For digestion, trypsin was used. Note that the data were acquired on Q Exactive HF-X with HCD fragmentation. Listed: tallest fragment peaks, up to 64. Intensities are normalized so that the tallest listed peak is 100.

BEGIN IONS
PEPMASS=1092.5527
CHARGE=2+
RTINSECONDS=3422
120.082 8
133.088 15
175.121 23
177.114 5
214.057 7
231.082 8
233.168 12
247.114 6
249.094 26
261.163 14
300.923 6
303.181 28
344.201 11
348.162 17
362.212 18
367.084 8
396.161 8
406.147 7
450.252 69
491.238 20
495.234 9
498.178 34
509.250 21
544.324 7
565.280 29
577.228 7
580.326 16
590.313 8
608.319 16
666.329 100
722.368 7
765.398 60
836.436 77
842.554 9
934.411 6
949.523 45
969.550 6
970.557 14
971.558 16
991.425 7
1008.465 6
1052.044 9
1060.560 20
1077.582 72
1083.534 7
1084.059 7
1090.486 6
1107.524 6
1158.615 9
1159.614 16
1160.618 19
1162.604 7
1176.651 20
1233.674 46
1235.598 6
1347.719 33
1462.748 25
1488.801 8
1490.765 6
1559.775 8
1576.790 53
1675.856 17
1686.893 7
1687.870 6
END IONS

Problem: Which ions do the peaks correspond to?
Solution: {"y1": 175.121, "y3": 303.181, "y4": 450.252, "y5": 565.280, "y6": 666.329, "y7": 765.398, "y8": 836.436, "y9": 949.523, "y10": 1077.582, "y11": 1176.651, "y12": 1233.674, "y13": 1347.719, "y14": 1462.748, "y15": 1576.790, "y16": 1675.856, "b2": 261.163, "b3": 362.212, "b4": 509.250, "b5": 608.319, "b6": 722.368, "b9": 1008.465, "b10": 1107.524, "b11": 1235.598, "y10-NH3": 1060.560, "y11-NH3": 1159.614, "y15-NH3": 1559.775, "b3-H2O": 344.201, "b4-H2O": 491.238, "b5-H2O": 590.313, "b8-NH3": 934.411, "b9-NH3": 991.425, "a2": 233.168, "a5": 580.326, "internal TM(+15.99)-H2O": 231.082, "internal M(+15.99)V": 247.114, "internal TM(+15.99)": 249.094, "internal TM(+15.99)V": 348.162, "internal FTM(+15.99)": 396.161, "internal FTM(+15.99)V": 495.234, "imm. F": 120.082, "y11-NH3 13C": 1160.618}

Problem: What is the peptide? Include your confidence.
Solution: LFTM(+15.99)VNDNGVQLAVTDFGAR [very high]

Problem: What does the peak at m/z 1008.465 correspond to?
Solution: The peak at m/z 1008.465 comes from b9, that is, the first 9 residues (LFTMVNDNG), charge 1+.

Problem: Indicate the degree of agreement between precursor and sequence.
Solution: Theoretical m/z = 1092.5413, thus error = +10.4 ppm.

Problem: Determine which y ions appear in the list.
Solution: y1, y3, y4, y5, y6, y7, y8, y9, y10, y11, y12, y13, y14, y15 and y16.